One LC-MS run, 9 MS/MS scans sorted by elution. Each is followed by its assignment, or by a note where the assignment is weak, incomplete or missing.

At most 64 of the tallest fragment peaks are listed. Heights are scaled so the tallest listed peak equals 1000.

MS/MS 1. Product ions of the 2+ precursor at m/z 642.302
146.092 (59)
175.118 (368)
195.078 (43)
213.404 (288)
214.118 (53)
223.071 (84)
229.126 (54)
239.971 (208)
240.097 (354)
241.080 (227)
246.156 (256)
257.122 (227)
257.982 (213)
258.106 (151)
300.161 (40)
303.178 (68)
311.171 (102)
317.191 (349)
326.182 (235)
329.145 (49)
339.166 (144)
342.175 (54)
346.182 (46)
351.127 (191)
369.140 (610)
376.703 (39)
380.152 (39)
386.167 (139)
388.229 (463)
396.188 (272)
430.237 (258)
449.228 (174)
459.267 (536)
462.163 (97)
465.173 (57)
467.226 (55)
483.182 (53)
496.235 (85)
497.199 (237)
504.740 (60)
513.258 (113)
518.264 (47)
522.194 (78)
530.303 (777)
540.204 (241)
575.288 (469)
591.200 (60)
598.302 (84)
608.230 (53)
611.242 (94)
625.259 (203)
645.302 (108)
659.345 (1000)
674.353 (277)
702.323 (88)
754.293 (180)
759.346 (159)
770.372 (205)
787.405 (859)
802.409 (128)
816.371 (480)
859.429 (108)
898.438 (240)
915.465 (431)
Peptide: [-17.0265]-QEQQQQDQLR, fairly high
Chemical formula: C51H82N18O21; Source protein: Uncharacterized protein (CHLRE_17g739551v5, A0A2K3CRM5)
Marked peaks:
146.092 (59) unknown
175.118 (368) y1
195.078 (43) unknown
213.404 (288) unknown
214.118 (53) unknown
223.071 (84) b2-H2O
229.126 (54) unknown
239.971 (208) unknown
240.097 (354) unknown
241.080 (227) b2
246.156 (256) unknown
257.122 (227) unknown
257.982 (213) unknown
258.106 (151) unknown
300.161 (40) unknown
303.178 (68) unknown
311.171 (102) unknown
317.191 (349) unknown
326.182 (235) unknown
329.145 (49) unknown
339.166 (144) unknown
342.175 (54) unknown
346.182 (46) unknown
351.127 (191) b3-H2O
369.140 (610) b3
376.703 (39) unknown
380.152 (39) unknown
386.167 (139) EQQ internal
388.229 (463) unknown
396.188 (272) unknown
430.237 (258) unknown
449.228 (174) y7-H2O++
459.267 (536) unknown
462.163 (97) unknown
465.173 (57) unknown
467.226 (55) unknown
483.182 (53) unknown
496.235 (85) unknown
497.199 (237) b4
504.740 (60) unknown
513.258 (113) y8-H2O++
518.264 (47) unknown
522.194 (78) unknown
530.303 (777) unknown
540.204 (241) unknown
575.288 (469) unknown
591.200 (60) unknown
598.302 (84) unknown
608.230 (53) b5-NH3
611.242 (94) unknown
625.259 (203) b5
645.302 (108) unknown
659.345 (1000) y5
674.353 (277) unknown
702.323 (88) unknown
754.293 (180) unknown
759.346 (159) unknown
770.372 (205) y6-NH3
787.405 (859) y6
802.409 (128) unknown
816.371 (480) unknown
859.429 (108) unknown
898.438 (240) y7-NH3
915.465 (431) y7

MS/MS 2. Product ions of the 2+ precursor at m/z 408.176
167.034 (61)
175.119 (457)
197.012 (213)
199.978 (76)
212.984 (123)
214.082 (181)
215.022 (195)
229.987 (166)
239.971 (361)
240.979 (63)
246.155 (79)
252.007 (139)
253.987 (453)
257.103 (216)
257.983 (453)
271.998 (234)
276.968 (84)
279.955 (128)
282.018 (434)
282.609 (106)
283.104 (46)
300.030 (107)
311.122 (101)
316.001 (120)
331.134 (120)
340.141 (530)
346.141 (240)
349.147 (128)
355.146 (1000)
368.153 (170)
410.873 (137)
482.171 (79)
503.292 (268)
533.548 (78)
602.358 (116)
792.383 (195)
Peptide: no peptide assigned

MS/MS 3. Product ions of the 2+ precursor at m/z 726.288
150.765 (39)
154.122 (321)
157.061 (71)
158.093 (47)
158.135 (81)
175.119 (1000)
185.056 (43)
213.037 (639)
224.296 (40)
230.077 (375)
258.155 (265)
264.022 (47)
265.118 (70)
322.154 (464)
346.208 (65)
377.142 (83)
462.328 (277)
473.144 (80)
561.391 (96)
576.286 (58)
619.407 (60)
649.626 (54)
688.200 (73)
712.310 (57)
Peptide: not identified

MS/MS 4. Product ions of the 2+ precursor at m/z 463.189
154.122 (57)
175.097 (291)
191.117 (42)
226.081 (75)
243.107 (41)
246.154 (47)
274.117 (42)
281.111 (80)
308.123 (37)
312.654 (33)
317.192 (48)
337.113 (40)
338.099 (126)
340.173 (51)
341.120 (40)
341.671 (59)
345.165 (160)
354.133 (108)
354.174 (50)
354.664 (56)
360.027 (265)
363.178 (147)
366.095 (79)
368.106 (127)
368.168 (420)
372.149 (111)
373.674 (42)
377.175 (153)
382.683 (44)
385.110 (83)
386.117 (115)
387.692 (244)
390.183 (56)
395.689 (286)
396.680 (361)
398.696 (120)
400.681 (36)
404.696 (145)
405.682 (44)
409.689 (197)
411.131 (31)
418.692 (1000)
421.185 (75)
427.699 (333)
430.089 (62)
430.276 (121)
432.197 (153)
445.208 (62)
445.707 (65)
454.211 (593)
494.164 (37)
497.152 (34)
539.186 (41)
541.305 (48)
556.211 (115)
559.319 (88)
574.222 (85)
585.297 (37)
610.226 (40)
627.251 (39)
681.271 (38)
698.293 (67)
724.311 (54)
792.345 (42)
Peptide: unassigned

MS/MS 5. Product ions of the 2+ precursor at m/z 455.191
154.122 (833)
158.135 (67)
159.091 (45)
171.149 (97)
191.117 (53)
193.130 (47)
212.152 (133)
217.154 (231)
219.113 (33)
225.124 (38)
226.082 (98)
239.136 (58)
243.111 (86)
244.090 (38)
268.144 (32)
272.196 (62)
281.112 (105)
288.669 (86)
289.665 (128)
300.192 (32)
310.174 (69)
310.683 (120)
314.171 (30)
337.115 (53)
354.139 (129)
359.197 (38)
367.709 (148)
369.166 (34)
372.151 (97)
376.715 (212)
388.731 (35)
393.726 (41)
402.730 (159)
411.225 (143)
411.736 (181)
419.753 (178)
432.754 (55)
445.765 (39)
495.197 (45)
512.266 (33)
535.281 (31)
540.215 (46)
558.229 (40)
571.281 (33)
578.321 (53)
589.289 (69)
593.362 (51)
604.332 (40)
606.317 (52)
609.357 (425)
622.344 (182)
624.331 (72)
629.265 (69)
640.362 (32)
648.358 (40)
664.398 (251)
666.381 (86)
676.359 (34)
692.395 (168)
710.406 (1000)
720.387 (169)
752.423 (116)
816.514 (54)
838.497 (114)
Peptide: ENQWAFD, low
Marked peaks:
154.122 (833) unknown
158.135 (67) unknown
159.091 (45) Imm-W
171.149 (97) unknown
191.117 (53) unknown
193.130 (47) unknown
212.152 (133) unknown
217.154 (231) unknown
219.113 (33) unknown
225.124 (38) unknown
226.082 (98) b2-H2O
239.136 (58) unknown
243.111 (86) unknown
244.090 (38) b2
268.144 (32) unknown
272.196 (62) unknown
281.112 (105) y2
288.669 (86) unknown
289.665 (128) unknown
300.192 (32) unknown
310.174 (69) unknown
310.683 (120) unknown
314.171 (30) unknown
337.115 (53) unknown
354.139 (129) b3-H2O
359.197 (38) unknown
367.709 (148) unknown
369.166 (34) unknown
372.151 (97) b3
376.715 (212) unknown
388.731 (35) unknown
393.726 (41) unknown
402.730 (159) unknown
411.225 (143) unknown
411.736 (181) unknown
419.753 (178) unknown
432.754 (55) unknown
445.765 (39) unknown
495.197 (45) unknown
512.266 (33) unknown
535.281 (31) unknown
540.215 (46) b4-H2O
558.229 (40) b4
571.281 (33) unknown
578.321 (53) unknown
589.289 (69) unknown
593.362 (51) unknown
604.332 (40) unknown
606.317 (52) unknown
609.357 (425) unknown
622.344 (182) unknown
624.331 (72) unknown
629.265 (69) b5
640.362 (32) unknown
648.358 (40) unknown
664.398 (251) unknown
666.381 (86) unknown
676.359 (34) unknown
692.395 (168) unknown
710.406 (1000) unknown
720.387 (169) unknown
752.423 (116) unknown
816.514 (54) unknown
838.497 (114) unknown

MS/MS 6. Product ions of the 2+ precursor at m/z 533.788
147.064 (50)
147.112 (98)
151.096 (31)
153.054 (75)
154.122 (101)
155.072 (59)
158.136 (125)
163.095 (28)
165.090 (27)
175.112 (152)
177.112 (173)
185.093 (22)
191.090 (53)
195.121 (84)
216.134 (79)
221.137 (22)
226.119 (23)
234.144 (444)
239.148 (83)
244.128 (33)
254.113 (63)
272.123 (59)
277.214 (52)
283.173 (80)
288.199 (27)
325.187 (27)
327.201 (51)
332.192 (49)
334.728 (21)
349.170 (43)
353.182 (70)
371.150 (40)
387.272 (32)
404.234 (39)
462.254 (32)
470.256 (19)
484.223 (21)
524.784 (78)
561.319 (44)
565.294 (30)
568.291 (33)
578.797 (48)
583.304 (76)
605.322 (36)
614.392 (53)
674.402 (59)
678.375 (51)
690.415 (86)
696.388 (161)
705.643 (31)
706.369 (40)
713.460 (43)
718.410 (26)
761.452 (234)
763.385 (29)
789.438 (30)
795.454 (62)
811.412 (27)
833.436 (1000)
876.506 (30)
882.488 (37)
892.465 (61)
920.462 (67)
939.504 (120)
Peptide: unidentified

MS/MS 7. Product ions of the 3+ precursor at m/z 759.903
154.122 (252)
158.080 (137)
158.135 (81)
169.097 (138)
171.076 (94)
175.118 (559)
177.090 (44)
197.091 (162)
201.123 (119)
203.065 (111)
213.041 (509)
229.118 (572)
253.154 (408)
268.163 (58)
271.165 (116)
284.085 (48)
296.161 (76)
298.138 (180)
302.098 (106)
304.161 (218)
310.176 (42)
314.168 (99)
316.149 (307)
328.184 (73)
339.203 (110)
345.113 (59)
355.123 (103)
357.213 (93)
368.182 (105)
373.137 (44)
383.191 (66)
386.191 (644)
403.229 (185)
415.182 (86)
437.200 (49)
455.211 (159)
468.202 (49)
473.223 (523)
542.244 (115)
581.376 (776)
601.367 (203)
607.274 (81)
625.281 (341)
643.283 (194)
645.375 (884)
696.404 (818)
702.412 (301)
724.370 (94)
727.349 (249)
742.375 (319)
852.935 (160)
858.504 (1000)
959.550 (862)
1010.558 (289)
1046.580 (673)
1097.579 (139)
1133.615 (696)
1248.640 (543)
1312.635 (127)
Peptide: no reliable match

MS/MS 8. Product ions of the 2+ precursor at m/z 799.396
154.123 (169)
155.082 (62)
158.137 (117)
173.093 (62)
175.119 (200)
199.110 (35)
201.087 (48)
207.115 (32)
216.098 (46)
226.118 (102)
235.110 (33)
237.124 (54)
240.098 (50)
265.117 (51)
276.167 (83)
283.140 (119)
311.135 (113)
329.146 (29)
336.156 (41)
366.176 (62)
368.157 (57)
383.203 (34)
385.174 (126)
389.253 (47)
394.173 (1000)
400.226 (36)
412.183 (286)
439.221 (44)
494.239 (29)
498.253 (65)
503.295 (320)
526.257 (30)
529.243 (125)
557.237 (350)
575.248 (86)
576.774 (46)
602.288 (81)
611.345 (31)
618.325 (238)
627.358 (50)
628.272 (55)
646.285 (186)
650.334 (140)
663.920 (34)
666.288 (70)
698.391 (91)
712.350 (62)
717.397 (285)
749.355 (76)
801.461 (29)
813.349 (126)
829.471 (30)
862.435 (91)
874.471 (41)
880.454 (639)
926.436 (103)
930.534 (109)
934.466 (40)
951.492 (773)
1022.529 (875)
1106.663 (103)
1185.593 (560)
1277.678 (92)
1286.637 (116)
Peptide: unidentified

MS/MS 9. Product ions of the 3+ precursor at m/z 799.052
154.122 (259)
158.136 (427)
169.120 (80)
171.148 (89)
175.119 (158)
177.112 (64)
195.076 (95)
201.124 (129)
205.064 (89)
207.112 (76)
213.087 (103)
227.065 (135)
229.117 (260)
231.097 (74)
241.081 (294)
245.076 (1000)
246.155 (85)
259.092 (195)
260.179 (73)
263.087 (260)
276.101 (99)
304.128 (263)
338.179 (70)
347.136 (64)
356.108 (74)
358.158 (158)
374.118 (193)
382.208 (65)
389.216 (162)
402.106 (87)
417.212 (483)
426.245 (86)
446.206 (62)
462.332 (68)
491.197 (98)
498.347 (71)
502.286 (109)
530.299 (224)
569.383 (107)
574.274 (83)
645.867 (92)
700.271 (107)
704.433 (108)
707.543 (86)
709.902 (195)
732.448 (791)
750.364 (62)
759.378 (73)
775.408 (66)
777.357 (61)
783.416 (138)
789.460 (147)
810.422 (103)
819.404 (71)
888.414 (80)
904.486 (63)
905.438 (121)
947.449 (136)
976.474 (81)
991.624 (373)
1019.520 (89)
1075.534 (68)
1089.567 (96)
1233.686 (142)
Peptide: unidentified

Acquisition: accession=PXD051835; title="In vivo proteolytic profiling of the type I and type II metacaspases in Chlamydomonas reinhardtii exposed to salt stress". The material is from Chlamydomonas reinhardtii. The digestion used trypsin. The instrument in this experiment was Q Exactive HF.